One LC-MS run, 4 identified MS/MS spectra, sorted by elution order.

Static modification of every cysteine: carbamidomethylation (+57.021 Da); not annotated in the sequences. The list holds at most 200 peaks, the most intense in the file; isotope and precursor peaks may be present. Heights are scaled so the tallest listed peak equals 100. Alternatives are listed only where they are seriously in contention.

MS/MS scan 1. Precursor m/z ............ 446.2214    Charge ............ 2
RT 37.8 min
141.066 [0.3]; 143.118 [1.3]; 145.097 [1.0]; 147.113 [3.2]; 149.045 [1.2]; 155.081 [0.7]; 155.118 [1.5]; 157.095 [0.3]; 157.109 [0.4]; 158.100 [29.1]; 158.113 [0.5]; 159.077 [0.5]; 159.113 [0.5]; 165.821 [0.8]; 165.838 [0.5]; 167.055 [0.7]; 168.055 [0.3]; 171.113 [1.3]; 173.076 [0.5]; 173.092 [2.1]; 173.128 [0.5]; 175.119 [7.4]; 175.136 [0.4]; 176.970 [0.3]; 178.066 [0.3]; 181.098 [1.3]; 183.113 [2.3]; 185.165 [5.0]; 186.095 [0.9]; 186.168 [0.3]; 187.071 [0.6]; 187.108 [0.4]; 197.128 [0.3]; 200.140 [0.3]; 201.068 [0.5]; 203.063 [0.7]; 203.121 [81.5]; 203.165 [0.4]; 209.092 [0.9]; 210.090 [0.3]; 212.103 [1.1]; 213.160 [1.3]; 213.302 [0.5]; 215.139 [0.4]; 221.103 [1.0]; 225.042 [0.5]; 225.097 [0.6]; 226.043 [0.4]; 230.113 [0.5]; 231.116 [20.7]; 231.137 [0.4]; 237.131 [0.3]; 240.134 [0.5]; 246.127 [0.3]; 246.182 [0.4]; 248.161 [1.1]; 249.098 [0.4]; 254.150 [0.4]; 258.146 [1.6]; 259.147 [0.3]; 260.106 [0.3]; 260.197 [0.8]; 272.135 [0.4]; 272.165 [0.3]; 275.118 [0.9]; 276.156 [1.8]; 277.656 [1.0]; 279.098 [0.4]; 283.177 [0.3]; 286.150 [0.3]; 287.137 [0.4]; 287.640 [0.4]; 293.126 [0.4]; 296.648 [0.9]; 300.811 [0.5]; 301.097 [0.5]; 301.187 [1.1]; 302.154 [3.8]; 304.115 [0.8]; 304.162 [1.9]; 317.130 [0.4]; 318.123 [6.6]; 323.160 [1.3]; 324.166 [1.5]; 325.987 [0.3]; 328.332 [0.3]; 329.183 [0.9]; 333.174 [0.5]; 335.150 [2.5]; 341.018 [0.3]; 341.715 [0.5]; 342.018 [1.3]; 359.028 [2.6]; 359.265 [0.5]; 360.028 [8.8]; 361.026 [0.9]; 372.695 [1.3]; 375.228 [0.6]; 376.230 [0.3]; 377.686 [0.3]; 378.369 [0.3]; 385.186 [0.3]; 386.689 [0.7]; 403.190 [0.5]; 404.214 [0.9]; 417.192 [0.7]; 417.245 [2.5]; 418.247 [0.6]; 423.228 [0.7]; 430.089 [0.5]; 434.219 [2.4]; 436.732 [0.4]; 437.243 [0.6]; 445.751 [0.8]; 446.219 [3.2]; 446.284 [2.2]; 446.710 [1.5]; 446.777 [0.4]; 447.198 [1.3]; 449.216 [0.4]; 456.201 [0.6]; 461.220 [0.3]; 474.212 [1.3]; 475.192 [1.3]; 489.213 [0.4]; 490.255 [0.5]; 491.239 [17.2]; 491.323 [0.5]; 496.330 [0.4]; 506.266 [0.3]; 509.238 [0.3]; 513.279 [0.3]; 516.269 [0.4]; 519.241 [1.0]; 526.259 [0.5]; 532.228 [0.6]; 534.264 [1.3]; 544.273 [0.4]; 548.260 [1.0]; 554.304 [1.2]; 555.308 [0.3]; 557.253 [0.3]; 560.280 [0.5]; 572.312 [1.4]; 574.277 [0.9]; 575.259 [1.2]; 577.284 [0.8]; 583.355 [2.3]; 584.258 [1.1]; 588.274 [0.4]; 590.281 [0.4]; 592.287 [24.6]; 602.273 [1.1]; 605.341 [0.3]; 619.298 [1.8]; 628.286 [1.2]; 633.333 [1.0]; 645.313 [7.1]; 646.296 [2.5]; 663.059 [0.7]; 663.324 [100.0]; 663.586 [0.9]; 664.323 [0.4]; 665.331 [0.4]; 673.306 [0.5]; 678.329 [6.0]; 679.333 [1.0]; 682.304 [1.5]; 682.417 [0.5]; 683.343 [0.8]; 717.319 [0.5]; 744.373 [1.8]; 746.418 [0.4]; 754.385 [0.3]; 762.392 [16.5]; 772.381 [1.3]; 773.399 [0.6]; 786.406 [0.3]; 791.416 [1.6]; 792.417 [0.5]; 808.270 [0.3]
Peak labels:
mz,ion
175.12,y1 +R
491.24,y4 +CVG
592.29,y5 +T
296.65,y5++
663.32,y6 +A
762.39,y7 +V
717.32,b7
157.11,y1-H2O
474.21,y4-NH3
574.28,y5-H2O
575.26,y5-NH3
645.31,y6-H2O
646.30,y6-NH3
323.16,y6-H2O++
372.70,y7-H2O++
446.22,parent++
143.12,internal-VA-CO
145.10,internal-AT-CO
155.08,internal-AT-H2O
157.10,internal-VG
171.11,internal-VA
173.09,internal-AT
260.11,internal-CV
317.13,internal-CVG
664.32,y6 13C
Proposed sequence: EVATCVGR
How sure: 90%
Other contenders: -
Calculated mass: 890.4280 Da | Precursor neutral mass: 890.428 Da | Residues the ladder does not order: C5-G7

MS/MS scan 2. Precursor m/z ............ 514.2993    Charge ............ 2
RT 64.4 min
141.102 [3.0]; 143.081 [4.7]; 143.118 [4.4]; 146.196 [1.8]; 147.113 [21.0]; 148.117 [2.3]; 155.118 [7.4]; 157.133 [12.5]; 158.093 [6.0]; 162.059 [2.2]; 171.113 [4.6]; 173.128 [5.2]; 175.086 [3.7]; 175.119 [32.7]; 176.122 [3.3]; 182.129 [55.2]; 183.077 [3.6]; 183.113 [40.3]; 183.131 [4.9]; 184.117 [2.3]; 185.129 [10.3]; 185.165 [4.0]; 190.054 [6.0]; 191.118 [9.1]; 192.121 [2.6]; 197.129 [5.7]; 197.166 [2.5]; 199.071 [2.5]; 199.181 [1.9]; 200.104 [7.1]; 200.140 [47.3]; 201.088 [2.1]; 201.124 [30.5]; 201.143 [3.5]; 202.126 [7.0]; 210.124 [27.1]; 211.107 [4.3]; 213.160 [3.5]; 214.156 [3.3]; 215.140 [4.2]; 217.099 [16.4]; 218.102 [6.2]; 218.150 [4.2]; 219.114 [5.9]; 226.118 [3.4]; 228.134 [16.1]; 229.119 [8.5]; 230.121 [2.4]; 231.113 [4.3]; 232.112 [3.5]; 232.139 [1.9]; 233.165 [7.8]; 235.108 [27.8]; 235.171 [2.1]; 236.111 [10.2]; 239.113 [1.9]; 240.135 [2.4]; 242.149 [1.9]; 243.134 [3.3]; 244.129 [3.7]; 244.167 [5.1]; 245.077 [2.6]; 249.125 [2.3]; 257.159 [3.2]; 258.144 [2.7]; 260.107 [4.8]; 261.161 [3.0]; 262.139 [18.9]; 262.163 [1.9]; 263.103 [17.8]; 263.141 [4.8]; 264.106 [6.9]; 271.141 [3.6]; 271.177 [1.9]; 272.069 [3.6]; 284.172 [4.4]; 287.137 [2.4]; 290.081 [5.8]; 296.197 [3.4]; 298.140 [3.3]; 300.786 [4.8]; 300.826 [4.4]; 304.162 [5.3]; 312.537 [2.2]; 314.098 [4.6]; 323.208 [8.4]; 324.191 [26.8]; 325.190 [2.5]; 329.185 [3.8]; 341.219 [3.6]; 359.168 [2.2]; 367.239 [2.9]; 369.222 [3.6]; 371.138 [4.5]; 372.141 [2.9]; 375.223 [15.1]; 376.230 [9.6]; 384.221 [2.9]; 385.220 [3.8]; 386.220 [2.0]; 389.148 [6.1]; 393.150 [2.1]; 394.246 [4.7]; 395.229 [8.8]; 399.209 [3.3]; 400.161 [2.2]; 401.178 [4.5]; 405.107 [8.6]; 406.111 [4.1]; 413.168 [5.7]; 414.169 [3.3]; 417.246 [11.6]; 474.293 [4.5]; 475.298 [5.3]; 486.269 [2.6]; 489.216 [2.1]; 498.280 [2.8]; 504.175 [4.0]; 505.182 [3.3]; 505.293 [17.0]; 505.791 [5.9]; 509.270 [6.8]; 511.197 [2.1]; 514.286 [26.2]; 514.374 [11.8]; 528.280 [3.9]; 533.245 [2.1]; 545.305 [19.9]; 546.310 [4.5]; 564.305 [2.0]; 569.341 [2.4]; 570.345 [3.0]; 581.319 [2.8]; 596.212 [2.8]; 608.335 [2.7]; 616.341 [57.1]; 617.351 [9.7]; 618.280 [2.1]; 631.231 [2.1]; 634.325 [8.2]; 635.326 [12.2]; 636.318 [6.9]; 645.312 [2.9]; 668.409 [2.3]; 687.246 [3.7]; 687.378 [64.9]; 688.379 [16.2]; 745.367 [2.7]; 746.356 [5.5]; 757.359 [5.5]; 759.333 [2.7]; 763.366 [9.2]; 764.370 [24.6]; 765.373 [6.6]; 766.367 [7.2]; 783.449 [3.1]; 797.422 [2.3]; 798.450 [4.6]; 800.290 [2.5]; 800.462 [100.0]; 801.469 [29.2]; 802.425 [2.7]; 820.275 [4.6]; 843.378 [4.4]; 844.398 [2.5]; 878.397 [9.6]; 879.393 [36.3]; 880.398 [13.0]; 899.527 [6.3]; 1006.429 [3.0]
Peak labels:
mz,ion
175.12,y1 +R
304.16,y2 +E
417.25,y3 +L
545.31,y4 +Q
616.34,y5 +A
687.38,y6 +A
800.46,y7 +L
899.53,y8 +V
228.13,b2 +QV
341.22,b3 +L
158.09,y1-NH3
287.14,y2-NH3
528.28,y4-NH3
210.12,b2-H2O
211.11,b2-NH3
323.21,b3-H2O
324.19,b3-NH3
394.25,b4-H2O
395.23,b4-NH3
200.14,a2
505.29,parent-H2O++
143.08,internal-AA
157.13,internal-LA-CO
185.13,internal-LA
185.17,internal-VL-CO
200.10,internal-AQ
213.16,internal-VL
214.16,internal-QL-CO
215.14,internal-LE-CO
242.15,internal-QL
243.13,internal-LE
271.14,internal-AAQ
384.22,internal-LAAQ
176.12,y1 13C
201.14,a2 13C
505.79,parent-H2O++ 13C
546.31,y4 13C
688.38,y6 13C
801.47,y7 13C
Proposed sequence: QVLAAQLER
How sure: 99%
Other contenders: -
Calculated mass: 1026.5822 Da | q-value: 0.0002 | Protein's organism: Rattus norvegicus | Precursor neutral mass: 1026.584 Da | Residues the ladder does not order: none
Probable second peptide in the scan: FDECVLDK (2+), giving y1 147.11, y2 262.14, b2 263.10, y3 375.22, y4 474.29, y5 634.33, y6 763.37, y7 878.40

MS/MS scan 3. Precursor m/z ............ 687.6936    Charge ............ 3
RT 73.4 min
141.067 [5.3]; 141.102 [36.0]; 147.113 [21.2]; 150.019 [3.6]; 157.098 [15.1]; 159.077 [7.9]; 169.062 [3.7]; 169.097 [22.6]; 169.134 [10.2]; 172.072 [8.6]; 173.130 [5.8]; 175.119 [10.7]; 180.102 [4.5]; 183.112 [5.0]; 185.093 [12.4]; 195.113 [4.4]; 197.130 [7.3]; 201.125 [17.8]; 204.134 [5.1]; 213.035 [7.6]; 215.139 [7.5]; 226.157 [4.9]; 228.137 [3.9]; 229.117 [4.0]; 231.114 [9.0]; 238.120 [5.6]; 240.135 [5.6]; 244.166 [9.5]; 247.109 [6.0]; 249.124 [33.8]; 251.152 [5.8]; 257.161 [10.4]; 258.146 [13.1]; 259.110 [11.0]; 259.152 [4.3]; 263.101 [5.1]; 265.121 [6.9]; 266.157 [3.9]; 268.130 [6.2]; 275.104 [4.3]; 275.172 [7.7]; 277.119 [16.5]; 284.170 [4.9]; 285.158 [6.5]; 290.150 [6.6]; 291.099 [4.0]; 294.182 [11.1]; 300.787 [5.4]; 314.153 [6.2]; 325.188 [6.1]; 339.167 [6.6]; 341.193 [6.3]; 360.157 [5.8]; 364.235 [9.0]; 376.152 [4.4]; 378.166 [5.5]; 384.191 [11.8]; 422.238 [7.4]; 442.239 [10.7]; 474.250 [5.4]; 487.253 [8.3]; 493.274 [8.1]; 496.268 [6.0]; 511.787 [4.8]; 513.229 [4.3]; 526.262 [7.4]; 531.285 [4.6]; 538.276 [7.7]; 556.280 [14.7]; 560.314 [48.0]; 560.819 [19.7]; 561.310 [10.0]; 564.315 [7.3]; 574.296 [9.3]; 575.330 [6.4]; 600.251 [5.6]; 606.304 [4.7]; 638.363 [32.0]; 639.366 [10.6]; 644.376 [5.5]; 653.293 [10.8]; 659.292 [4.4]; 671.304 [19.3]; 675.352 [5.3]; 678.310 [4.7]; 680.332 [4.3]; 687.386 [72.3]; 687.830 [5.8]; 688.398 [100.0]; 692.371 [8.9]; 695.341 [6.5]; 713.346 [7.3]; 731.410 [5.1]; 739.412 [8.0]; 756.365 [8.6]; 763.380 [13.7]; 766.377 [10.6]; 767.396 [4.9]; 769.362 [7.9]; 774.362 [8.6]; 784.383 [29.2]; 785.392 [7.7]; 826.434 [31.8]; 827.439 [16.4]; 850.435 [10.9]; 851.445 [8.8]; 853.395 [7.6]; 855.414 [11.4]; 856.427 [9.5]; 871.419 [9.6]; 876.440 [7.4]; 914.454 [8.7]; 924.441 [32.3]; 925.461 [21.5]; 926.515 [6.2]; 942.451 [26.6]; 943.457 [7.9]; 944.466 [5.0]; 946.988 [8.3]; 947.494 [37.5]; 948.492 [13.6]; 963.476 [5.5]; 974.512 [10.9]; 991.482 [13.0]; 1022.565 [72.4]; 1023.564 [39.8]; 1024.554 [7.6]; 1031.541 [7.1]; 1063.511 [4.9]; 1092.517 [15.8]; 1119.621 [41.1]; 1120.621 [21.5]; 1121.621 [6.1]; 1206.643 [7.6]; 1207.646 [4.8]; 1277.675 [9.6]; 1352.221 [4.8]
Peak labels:
mz,ion
147.11,y1 +K
284.17,y2 +H
341.19,y3 +G
442.24,y4 +T
638.36,y6 +PV
739.41,y7 +T
826.43,y8 +S
1022.57,y10 +PV
511.79,y10++
1119.62,y11 +P
560.31,y11++
1206.64,y12 +S
1277.68,y13 +A
946.99,y20++
169.10,b2 +AP
671.30,b8
784.38,b9 +I
855.41,b10 +A
942.45,b11 +S
653.29,b8-H2O
766.38,b9-H2O
924.44,b11-H2O
141.10,a2
914.45,a11
141.07,internal-AS-H2O
157.10,internal-SP-CO
159.08,internal-AS
169.13,internal-PV-CO
173.13,internal-SI-CO
183.11,internal-SI-H2O
185.09,internal-SP
195.11,internal-PP
197.13,internal-PV
201.13,internal-SI
240.14,internal-VTG-H2O
258.15,internal-VTG
294.18,internal-PPV
339.17,internal-PPGS
513.23,internal-PPGSSS
259.15,internal-VTG 13C
560.82,y11++ 13C
639.37,y6 13C
785.39,b9 13C
827.44,y8 13C
943.46,b11 13C
944.47,b11 13C2
1023.56,y10 13C
1120.62,y11 13C
1121.62,y11 13C2
1207.65,y12 13C
Proposed sequence: APPGSSSSIASPPVSTPVTGHK
How sure: 98%
Other contenders: -
Calculated mass: 2060.0538 Da | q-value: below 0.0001 | Protein's organism: Rattus norvegicus | Precursor neutral mass: 2060.059 Da | Residues the ladder does not order: A1-P2, P3-S8, P13-V14, P17-V18

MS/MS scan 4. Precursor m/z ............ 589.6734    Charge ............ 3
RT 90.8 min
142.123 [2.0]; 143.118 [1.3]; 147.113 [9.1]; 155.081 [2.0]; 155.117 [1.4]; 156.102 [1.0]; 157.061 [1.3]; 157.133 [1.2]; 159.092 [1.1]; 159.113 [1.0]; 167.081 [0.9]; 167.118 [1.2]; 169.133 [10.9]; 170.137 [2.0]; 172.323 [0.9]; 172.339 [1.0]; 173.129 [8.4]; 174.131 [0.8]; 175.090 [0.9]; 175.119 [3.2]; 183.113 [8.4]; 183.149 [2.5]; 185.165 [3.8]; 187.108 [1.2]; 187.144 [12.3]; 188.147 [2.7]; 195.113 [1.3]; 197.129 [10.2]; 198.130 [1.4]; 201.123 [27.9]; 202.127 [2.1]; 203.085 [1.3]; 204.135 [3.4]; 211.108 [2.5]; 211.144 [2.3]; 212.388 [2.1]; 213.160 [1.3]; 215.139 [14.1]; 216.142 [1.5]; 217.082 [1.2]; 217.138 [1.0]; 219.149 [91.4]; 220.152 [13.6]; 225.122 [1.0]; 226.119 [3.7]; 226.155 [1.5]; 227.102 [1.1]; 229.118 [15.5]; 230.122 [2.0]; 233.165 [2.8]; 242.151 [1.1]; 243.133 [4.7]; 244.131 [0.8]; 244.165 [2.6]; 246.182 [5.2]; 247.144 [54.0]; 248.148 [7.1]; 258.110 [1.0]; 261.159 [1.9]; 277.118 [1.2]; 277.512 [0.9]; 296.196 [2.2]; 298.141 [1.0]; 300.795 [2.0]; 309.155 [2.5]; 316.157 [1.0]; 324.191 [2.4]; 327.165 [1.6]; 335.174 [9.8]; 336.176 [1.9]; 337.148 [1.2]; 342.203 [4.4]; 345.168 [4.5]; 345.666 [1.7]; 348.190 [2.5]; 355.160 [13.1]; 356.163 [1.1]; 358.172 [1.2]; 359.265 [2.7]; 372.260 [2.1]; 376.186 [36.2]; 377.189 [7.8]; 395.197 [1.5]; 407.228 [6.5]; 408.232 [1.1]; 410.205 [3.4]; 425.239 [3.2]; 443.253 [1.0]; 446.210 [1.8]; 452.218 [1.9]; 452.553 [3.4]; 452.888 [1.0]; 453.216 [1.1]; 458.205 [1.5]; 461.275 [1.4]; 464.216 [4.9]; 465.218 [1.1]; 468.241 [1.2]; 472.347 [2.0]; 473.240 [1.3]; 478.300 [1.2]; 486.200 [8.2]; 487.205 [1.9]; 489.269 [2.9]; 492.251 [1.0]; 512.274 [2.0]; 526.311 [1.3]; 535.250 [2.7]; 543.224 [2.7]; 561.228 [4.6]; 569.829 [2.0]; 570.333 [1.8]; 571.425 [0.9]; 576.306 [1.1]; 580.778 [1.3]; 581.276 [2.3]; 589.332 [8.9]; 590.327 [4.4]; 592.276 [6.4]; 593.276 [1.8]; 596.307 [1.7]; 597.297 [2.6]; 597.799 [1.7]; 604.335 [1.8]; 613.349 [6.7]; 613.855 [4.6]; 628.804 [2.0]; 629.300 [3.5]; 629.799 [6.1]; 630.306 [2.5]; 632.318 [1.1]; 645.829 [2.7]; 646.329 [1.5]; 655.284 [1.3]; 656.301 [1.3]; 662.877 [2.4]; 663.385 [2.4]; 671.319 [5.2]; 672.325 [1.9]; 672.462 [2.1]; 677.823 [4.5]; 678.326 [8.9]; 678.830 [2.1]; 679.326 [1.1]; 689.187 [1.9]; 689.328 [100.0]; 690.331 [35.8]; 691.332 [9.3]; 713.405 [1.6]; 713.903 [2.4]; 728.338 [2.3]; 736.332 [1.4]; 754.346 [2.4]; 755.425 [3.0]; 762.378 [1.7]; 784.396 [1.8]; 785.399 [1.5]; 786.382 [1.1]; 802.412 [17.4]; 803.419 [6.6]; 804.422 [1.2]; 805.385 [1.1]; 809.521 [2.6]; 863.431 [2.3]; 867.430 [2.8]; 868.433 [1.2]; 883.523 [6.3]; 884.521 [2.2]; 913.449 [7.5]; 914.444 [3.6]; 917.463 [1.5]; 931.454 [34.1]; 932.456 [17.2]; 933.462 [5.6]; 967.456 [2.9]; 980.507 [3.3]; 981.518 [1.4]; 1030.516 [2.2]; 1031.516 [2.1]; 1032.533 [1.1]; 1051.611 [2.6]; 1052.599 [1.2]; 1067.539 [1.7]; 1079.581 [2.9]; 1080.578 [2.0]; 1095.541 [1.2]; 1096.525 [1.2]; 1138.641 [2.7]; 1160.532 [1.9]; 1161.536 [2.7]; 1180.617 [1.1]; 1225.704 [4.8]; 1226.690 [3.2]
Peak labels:
mz,ion
147.11,y1 +K
246.18,y2 +V
359.27,y3 +L
472.35,y4 +L
571.43,y5 +V
672.46,y6 +T
809.52,y7 +H
1051.61,y10 +GGQ
526.31,y10++
1138.64,y11 +S
569.83,y11++
1225.70,y12 +S
613.35,y12++
662.88,y13++ +V
713.41,y14++ +T
229.12,b2 +EV
342.20,b3 +L
443.25,b4 +T
1095.54,b11
604.34,y12-H2O++
211.11,b2-H2O
324.19,b3-H2O
425.24,b4-H2O
201.12,a2
1067.54,a11
202.13,a2 13C
230.12,b2 13C
570.33,y11++ 13C
613.86,y12++ 13C
713.90,y14++ 13C
Proposed sequence: EVLTVSSGGQHTVLLVK
How sure: 90%
Other contenders: -
Calculated mass: 1765.9938 Da | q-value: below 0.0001 | Protein's organism: Rattus norvegicus | Precursor neutral mass: 1765.998 Da | Residues the ladder does not order: E1-V2, G8-Q10

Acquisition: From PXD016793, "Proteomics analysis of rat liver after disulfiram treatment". The sample comes from Rattus norvegicus. Liver homogenized in sodium deoxycholate buffer, reduced/alkylated (TCEP, chloroacetamide), trypsin digested, SDB-RPS StageTip cleanup; nanoLC C18 120 min gradient, Q Exactive HF-X DDA top20 HCD positive mode; MaxQuant LFQ. Recorded for this sample: strain: Sprague-Dawley; material: liver; treatment: none (standard diet alone); dose: 0 mg/kg body weight; medium: standard diet; time: 12 weeks. Proteolysis was carried out with trypsin. Fragmentation was done with HCD.